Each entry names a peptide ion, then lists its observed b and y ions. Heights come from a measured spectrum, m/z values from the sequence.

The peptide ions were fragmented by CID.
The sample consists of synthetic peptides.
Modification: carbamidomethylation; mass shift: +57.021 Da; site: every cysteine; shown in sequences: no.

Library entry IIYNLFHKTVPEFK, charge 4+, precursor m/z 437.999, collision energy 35
147.113	1	y1
147.594	1	y2 2+
212.116	1	y3 2+
227.175	35	b2
260.642	22	y4 2+
283.501	1	y7 3+
294.181	28	y2
310.176	1	y5 2+
329.187	1	y8 3+
360.700	1	y6 2+
377.550	1	b9 3+
378.210	1	y9 3+
390.239	2	b3
410.573	6	b10 3+
415.905	3	y10 3+
423.224	4	y3
424.747	4	y7 2+
442.924	1	b11 3+
451.250	1	b7 2+
453.919	4	y11 3+
493.277	13	y8 2+
504.282	4	b4
515.298	1	b8 2+
520.277	32	y4
545.968	100	y13 3+
565.821	3	b9 2+
566.811	10	y9 2+
615.356	38	b10 2+
617.366	6	b5
619.345	3	y5
623.353	10	y10 2+
663.882	1	b11 2+
680.375	21	y11 2+
720.393	3	y6
728.403	1	b12 2+
761.906	6	y12 2+
764.434	1	b6
801.938	1	b13 2+
818.448	1	y13 2+
848.488	1	y7
901.493	1	b7
985.547	1	y8
1029.588	1	b8
1229.704	1	b10

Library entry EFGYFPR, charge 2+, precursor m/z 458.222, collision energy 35
175.119	3	y1
272.172	32	y2
277.118	4	b2
291.655	1	y4 2+
320.166	3	y5 2+
334.140	1	b3
393.700	1	y6 2+
419.240	100	y3
497.203	1	b4
582.303	3	y4
639.325	10	y5
644.271	1	b5
741.324	1	b6
786.393	1	y6

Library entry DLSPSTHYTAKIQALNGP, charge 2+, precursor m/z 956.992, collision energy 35
316.150	1	b3
400.219	2	y4
413.203	1	b4
471.256	3	y5
500.235	2	b5
501.730	1	b9 2+
537.249	4	b10 2+
588.325	4	y11 2+
599.315	10	y6
601.283	5	b6
601.296	5	b11 2+
657.838	7	b12 2+
707.378	8	y13 2+
712.399	11	y7
738.342	25	b7
750.894	6	y14 2+
757.386	16	b14 2+
799.420	82	y15 2+
813.928	61	b15 2+
840.494	23	y8
842.936	38	y16 2+
870.949	86	b16 2+
899.460	100	b17 2+
899.478	100	y17 2+
901.405	35	b8
911.531	21	y9
1002.453	19	b9
1012.579	19	y10
1073.490	38	b10
1175.642	20	y11
1201.585	19	b11
1312.701	11	y12
1314.669	14	b12
1413.749	3	y13
1442.727	27	b13
1500.781	3	y14
1513.765	20	b14
1597.833	4	y15
1626.849	18	b15

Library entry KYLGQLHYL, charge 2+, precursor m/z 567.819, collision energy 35
273.158	2	y4 2+
292.166	6	b2
295.165	31	y2
337.187	1	y5 2+
405.250	6	b3
420.740	59	b7 2+
422.240	1	y7 2+
432.224	18	y3
462.271	2	b4
502.272	100	b8 2+
545.308	28	y4
590.330	6	b5
673.367	2	y5
703.414	16	b6
730.388	25	y6
840.473	60	b7
843.472	39	y7
1003.536	2	b8
1006.536	45	y8

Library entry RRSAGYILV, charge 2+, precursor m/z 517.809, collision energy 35
231.170	12	y2
236.143	1	b4 2+
264.654	1	b5 2+
313.210	4	b2
344.254	1	y3
346.185	18	b6 2+
400.242	2	b3
402.727	52	b7 2+
439.758	10	y8 2+
459.269	100	b8 2+
471.279	2	b4
507.318	1	y4
528.300	1	b5
564.339	1	y5
635.376	1	y6
691.363	4	b6
722.408	1	y7
804.448	11	b7
878.509	2	y8
917.532	2	b8

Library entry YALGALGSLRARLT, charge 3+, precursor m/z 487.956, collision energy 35
195.129	1	y3 2+
233.150	1	y2
235.108	20	b2
348.192	4	b3
365.240	1	y6 2+
389.251	1	y3
405.213	1	b4
408.756	1	y7 2+
437.267	7	y8 2+
460.288	2	y4
476.250	2	b5
493.809	3	y9 2+
501.790	1	b10 2+
529.327	10	y10 2+
537.309	1	b11 2+
557.838	40	y11 2+
589.334	2	b6
614.380	100	y12 2+
615.359	79	b12 2+
646.356	1	b7
649.899	18	y13 2+
671.901	3	b13 2+
729.473	1	y6
733.388	1	b8
816.505	1	y7
846.472	1	b9

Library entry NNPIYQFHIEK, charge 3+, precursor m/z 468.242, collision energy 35
147.113	1	y1
195.123	2	y3 2+
229.093	8	b2
263.653	1	y4 2+
276.155	1	y2
326.146	1	b3
337.187	1	y5 2+
389.239	1	y3
401.216	1	y6 2+
439.230	1	b4
482.748	4	y7 2+
507.743	1	b8 2+
526.298	1	y4
539.290	3	y8 2+
564.285	1	b9 2+
587.816	100	y9 2+
602.293	1	b5
628.807	1	b10 2+
644.838	3	y10 2+
673.367	1	y5
801.425	1	y6
964.489	1	y7
1077.573	1	y8

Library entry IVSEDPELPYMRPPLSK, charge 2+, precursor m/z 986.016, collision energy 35
300.192	1	b3
429.234	2	b4
444.282	3	y4
496.273	1	y8 2+
541.334	17	y5
544.261	17	b5
544.800	9	y9 2+
601.342	16	y10 2+
641.314	1	b6
697.436	22	y6
714.389	100	y12 2+
715.853	4	b12 2+
764.379	5	b13 2+
770.357	16	b7
771.903	10	y13 2+
828.476	14	y7
836.424	9	y14 2+
869.448	3	b15 2+
879.940	25	y15 2+
883.441	43	b8
912.964	20	b16 2+
929.474	19	y16 2+
991.539	2	y8